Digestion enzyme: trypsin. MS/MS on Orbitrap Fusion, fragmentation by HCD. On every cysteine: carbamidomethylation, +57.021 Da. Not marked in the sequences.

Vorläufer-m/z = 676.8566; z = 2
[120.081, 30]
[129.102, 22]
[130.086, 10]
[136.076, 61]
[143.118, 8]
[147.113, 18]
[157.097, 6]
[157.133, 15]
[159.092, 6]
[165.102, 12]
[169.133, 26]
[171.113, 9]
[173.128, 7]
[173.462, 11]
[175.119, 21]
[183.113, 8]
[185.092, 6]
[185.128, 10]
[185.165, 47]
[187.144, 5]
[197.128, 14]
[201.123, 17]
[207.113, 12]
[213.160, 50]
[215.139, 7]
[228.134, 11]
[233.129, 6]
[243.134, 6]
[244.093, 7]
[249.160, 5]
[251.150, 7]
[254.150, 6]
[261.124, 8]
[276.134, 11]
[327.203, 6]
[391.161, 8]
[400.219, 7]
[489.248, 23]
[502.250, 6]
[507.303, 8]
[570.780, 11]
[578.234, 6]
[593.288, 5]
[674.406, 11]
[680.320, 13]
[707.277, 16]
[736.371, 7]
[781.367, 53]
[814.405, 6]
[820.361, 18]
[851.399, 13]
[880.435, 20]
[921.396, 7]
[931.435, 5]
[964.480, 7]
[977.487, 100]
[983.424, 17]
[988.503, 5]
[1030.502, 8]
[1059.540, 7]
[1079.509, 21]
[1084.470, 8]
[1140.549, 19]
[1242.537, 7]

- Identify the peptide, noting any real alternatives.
  1) VLYPVTSSETTR (99%)

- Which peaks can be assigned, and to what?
  977.487 (y9), 136.076 (Y immonium), 781.367 (y7), 213.160 (b2), 185.165 (a2), 169.133 (internal-PV-CO), 489.248 (y9^2), 175.119 (y1), 880.435 (y8), 1140.549 (y10), 201.123 (internal-VT), 197.128 (internal-PV), 680.320 (y6), 570.780 (y10^2), 261.124 (internal-YP), 183.113 (internal-VT-H2O), 173.128 (internal-VT-CO), 1059.540 (b10-H2O), 233.129 (internal-YP-CO), 593.288 (y5)
Probably co-isolated: FQDIDNDFGKR (2+, m/z 677.82): 276.134 (b2), 391.161 (b3), 507.303 (y4), 736.371 (y6), 851.399 (y7), 964.480 (y8), 1079.509 (y9)